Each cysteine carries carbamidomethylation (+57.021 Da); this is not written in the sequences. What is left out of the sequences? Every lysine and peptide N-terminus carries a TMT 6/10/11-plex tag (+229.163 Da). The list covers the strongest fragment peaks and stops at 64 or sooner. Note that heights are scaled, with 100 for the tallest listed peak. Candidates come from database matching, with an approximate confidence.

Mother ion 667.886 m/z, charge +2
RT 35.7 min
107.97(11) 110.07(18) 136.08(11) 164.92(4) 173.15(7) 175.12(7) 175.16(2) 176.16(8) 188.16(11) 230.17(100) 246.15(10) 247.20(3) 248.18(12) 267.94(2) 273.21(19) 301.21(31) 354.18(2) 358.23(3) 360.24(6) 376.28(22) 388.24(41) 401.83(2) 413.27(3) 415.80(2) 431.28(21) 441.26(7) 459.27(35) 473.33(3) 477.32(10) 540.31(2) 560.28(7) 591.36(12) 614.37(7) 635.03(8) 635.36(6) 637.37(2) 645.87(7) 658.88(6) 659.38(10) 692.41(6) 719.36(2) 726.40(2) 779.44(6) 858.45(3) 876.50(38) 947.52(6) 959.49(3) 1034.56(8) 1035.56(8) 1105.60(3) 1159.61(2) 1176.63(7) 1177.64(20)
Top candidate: ASAPSTNTK
Confidence: very high, 99%
Mods: only the fixed ones
Explained intensity: 67%
Bond coverage: 8 of 8
Observed mass: 1333.757 Da
Stretches of unproven order: none
Identified fragments: 376.28 y1 | 477.32 y2 | 591.36 y3 | 692.41 y4 | 779.44 y5 | 876.50 y6 | 947.52 y7 | 1034.56 y8 | 301.21 b1 | 388.24 b2 | 459.27 b3 | 858.45 b7 | 959.49 b8 | 441.26 b3-H2O | 726.40 b6-H2O | 273.21 a1 | 360.24 a2 | 431.28 a3 | 658.88 p-H2O++ | 659.38 p-NH3++ | 230.17 whole tag | 1035.56 y8 isotope

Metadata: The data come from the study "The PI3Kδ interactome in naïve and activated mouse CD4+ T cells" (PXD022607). Species sampled: Mus musculus. Proteins were subjected to digestion with trypsin. Instrument used: Q Exactive Plus. Fragmentation used: HCD.